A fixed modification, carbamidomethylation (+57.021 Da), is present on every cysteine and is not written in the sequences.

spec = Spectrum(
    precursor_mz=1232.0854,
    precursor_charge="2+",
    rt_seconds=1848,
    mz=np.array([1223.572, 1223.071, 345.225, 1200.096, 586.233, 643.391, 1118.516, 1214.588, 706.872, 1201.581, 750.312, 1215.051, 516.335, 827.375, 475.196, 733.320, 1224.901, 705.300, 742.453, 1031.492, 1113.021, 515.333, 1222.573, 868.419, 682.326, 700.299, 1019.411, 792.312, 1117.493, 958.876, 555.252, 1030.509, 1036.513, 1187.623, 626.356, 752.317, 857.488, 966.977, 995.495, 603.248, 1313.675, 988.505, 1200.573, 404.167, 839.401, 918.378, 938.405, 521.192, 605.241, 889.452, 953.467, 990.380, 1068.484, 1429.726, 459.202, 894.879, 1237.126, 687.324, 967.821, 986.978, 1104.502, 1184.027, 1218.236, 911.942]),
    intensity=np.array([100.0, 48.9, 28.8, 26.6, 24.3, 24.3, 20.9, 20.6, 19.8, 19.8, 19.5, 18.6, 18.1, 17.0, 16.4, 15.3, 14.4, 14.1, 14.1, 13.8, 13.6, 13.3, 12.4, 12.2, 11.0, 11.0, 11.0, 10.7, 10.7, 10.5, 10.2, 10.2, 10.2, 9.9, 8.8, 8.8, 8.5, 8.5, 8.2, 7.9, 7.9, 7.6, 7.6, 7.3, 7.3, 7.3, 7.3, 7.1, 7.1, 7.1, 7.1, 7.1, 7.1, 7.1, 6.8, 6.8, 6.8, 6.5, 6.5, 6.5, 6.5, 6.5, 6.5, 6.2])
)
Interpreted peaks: y3 +VAR (345.225) | y5 +GI (515.333) | y6 +Q (643.391) | y7 +V (742.453) | y12 (1313.675) | y19 2+ (1030.509) | b3 +QQM(ox) (404.167) | b4 +A (475.196) | b5 +Q (603.248) | b6 +F (750.312) | y6-NH3 (626.356) | b5-NH3 (586.233) | b8-NH3 (918.378) | b9-NH3 (1019.411) | precursor-H2O 2+ (1223.071) | precursor-NH3 2+ (1223.572)
Best hit: QQM(ox)AQFGQTNPTDEEVQGIVAR - probable, 90%
Mods: oxidation on M3; Elemental formula: C102H163N31O38S; Error: +2.7 ppm; Matched intensity: 40%; Cleavages seen: 9 of 21; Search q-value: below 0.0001; Measured neutral mass: 2462.156 Da

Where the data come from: Sample from Flavobacterium sp. F52. Whole-cell proteomics of Flavobacterium strains grown on xyloglucan versus glucose as sole carbon source to identify the machinery for xyloglucan utilisation. Triplicate cultures were compared by label-free quantification, revealing an induced polysaccharide utilisation locus (XyGUL). The sample: material: whole cells; medium: minimal A medium with glucose. Protein cleavage by trypsin. Which instrument? Orbitrap Fusion.